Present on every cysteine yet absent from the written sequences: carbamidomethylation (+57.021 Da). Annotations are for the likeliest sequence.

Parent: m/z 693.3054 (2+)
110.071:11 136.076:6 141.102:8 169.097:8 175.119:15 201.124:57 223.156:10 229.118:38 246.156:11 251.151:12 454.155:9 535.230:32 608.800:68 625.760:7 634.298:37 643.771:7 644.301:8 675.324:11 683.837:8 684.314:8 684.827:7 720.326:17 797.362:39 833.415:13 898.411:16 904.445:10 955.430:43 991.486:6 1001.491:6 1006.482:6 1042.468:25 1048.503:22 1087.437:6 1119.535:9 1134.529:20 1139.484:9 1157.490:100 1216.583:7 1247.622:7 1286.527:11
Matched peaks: 175.119 -> y1 +R; 246.156 -> y2 +A; 535.230 -> y4 +CE; 634.298 -> y5 +V; 797.362 -> y6 +Y; 898.411 -> y7 +T; 955.430 -> y8 +G; 1042.468 -> y9 +S; 1157.490 -> y10 +N(deam); 1286.527 -> y11 +E; 643.771 -> y11 2+; 229.118 -> b2 +VE; 1139.484 -> y10-H2O; 201.124 -> a2; 136.076 -> Imm-Y
Candidate: VEN(deam)SGTYVCEAR [0.99]
Molecular formula: C56H88N16O23S; Monoisotopic mass: 1384.5929 Da; Precursor mass error: +2.4 ppm; Intensity explained: 59%; Bonds covered: 10 of 11; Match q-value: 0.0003; Protein match: Titin (Ttn, A2ASS6); Organism: Mus musculus; Observed mass: 1384.596 Da; Stretches of unproven order: C9-E10

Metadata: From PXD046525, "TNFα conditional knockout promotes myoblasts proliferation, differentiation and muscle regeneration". The sample was obtained from Mus musculus. Recorded for this sample: material: primary myoblasts; genotype: floxed control (Tnf flox); time: 2 days differentiation; extract: nuclear protein fraction. Peptides were produced with trypsin as the protease. Peptides were fragmented with HCD and the spectra were recorded on Orbitrap Exploris 480.